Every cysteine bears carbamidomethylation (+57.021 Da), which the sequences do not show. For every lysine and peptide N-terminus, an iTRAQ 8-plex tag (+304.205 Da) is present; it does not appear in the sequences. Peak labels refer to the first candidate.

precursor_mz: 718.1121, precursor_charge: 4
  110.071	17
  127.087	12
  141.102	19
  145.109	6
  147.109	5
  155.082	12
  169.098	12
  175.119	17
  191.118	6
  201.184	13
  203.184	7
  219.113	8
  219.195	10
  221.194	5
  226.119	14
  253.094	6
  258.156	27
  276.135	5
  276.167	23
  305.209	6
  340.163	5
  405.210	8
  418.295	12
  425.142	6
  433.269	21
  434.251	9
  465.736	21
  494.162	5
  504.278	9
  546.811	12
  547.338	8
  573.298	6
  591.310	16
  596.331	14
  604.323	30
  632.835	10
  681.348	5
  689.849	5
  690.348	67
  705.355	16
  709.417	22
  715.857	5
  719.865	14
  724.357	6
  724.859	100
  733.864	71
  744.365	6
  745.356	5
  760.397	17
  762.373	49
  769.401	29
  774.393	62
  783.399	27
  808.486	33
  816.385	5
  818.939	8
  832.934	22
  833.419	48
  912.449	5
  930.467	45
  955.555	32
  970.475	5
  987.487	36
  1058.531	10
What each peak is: 175.119: y1, 276.167: y2, 405.210: y3, 504.278: y4, 591.310: y5, 705.355: y6, 762.373: y7, 833.419: y8, 930.467: y9, 465.736: y9^2, 987.487: y10, 1058.531: y11, 433.269: b1, 596.331: b2, 709.417: b3, 808.486: b4, 955.555: b5, 546.811: b6^2, 604.323: b7^2, 632.835: b8^2, 690.348: b9^2, 733.864: b10^2, 783.399: b11^2, 832.934: b12^2, 258.156: y2-18, 573.298: y5-18, 744.365: y7-18, 745.356: y7-17, 816.385: y8-17, 912.449: y9-18, 681.348: b9-18^2, 724.859: b10-18^2, 774.393: b11-18^2, 127.087: internal GP-28, 141.102: internal PA-28, 155.082: internal GP, 169.098: internal PA, 191.118: internal FA-28, 219.113: internal FA, 226.119: internal AGP, 253.094: internal HD, 276.135: internal FAG, 340.163: internal PAGN, 425.142: internal HDGD, 110.071: imm. H, 305.209: whole tag
Leading candidate: QYLVFHDGDSVVFAGPAGNSVETR
How sure: high
Could also be: -
Modified residues: only the fixed ones
Calculated mass: 2868.4349 Da
Precursor mass error: -5.4 ppm
Share of listed intensity explained: 86%
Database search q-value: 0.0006
From protein: Acylamino-acid-releasing enzyme (Apeh, P13676)
Order not fixed by the main ion series: none

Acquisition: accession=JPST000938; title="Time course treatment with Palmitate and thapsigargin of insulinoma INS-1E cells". Taxonomy: Rattus rattus. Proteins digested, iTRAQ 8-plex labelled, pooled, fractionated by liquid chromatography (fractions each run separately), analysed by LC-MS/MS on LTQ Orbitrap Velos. The digestion used trypsin. Note that the data were acquired on LTQ Orbitrap Velos with HCD fragmentation.